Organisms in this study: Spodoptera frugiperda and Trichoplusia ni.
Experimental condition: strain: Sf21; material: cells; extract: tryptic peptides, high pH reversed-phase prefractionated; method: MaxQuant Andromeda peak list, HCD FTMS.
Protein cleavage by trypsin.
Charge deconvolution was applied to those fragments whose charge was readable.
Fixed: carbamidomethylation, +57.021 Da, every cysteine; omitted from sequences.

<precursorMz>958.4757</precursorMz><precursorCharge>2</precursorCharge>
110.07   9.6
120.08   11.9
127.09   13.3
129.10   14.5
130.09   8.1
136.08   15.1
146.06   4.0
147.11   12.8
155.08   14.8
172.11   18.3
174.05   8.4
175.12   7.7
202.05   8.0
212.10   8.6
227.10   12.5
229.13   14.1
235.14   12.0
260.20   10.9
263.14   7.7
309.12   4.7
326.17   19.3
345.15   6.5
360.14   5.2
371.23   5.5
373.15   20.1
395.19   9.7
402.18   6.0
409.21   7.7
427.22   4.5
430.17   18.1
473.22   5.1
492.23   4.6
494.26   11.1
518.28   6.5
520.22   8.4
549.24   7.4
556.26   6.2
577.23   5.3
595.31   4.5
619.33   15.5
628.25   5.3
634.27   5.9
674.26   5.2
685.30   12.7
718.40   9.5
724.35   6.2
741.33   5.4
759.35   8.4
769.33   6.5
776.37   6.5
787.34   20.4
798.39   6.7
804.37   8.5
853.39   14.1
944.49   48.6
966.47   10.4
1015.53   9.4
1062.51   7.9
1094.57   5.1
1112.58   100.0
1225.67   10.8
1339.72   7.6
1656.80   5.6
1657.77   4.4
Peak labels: Imm-F (120.08) | a2 (127.09) | y1-H2O (129.10) | y1-NH3 (130.09) | y1 (147.11) | b2 (155.08) | b3 (212.10) | PE internal (227.10) | y2 (260.20) | PEV internal (326.17) | TEE internal (360.14) | y3-H2O (371.23) | PGW[+31.9898] internal (373.15) | PAPE internal (395.19) | a4 (402.18) | PEVT internal (427.22) | b4 (430.17) | PAPEV internal (494.26) | y4 (518.28) | PGW[+31.9898]F internal (520.22) | PEVTE internal (556.26) | y5 (619.33) | PGW[+31.9898]FN internal (634.27) | b6-NH3 (674.26) | PEVTEE internal (685.30) | y6 (718.40) | a7 (776.37) | b7-NH3 (787.34) | b7 (804.37) | y8 (944.49) | y9 (1015.53) | y10-H2O (1094.57) | y10 (1112.58) | y11 (1225.67) | y12 (1339.72)
Assignment: GPGW[+31.9898]FNLPAPEVTEELK
Estimated confidence: 90%
Modifications: dioxidation on W4
Formula: C88H130N20O28
Calculated mass: 1914.9363 Da
Precursor mass error: +0.3 ppm
Intensity explained: 68%
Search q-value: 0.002